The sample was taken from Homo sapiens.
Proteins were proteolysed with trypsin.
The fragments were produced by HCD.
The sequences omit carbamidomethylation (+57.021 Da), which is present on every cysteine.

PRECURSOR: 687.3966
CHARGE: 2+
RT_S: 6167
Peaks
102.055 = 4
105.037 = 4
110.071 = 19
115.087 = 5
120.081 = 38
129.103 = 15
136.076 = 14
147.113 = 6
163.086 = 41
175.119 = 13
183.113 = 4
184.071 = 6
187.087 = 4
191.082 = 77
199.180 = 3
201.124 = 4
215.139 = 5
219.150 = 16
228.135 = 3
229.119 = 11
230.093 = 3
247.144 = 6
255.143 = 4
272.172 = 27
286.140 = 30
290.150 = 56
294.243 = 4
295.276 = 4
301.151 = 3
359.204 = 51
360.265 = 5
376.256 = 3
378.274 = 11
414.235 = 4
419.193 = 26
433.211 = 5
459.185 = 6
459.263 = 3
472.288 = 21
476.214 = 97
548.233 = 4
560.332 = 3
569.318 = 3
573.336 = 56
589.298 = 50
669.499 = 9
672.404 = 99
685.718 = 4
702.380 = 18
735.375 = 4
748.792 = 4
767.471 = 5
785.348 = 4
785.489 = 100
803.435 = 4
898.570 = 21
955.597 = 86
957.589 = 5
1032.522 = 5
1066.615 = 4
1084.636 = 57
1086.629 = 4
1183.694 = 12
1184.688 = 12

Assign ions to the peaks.
y1 +R: 175.119
y2 +P: 272.172
y3 +S: 359.204
y4 +L: 472.288
y5 +T: 573.336
y6 +V: 672.404
y7 +I: 785.489
y8 +L: 898.570
y9 +G: 955.597
y10 +E: 1084.636
y11 +V: 1183.694
b1 +[Carbamyl]-F: 191.082
b2 +V: 290.150
b3 +E: 419.193
b4 +G: 476.214
b5 +L: 589.298
b6 +I: 702.380
y2-17: 255.143
y7-18: 767.471
a1: 163.086
int(VT-18): 183.113
int(VT): 201.124
int(TL): 215.139
int(VE): 229.119
int(VEG): 286.140
immonium E: 102.055
immonium F: 120.081
y11+i: 1184.688

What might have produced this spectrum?
[Carbamyl]-FVEGLIVTLSPR 0.99